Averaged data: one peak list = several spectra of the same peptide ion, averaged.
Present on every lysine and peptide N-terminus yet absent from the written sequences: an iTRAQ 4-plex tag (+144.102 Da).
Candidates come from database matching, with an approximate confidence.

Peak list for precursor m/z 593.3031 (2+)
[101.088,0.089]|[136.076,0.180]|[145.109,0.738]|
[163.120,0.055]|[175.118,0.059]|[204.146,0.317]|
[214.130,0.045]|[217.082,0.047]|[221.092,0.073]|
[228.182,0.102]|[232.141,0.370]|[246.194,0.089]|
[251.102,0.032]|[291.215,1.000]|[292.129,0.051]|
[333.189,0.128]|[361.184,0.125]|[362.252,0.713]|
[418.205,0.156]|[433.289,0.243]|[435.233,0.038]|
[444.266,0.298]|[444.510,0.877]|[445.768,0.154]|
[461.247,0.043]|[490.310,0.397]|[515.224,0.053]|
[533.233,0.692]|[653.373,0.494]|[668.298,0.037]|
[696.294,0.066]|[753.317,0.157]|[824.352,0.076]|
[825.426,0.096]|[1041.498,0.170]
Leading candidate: SEGDYGAAK
ID confidence: 99%
Modified residues: only the fixed ones
Molecular formula: C45[13C]6H80N12[15N]2O18
Theoretical neutral mass: 1184.5917 Da
Explained intensity: 75%
Backbone bonds with an ion: 8 of 8
Taxon: Arabidopsis thaliana
Explained peaks:
mz,ion
291.215,y1+
362.252,y2+
433.289,y3+
490.310,y4+
653.373,y5+
825.426,y7+
232.141,b1+
361.184,b2+
418.205,b3+
533.233,b4+
696.294,b5+
753.317,b6+
824.352,b7+
515.224,b4-H2O+
204.146,a1+
333.189,a2+
668.298,a5+
221.092,int. YG
292.129,int. YGA
136.076,immonium Y
145.109,cleaved tag

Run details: The sample comes from Arabidopsis thaliana. MS2 fragmentation method: HCD.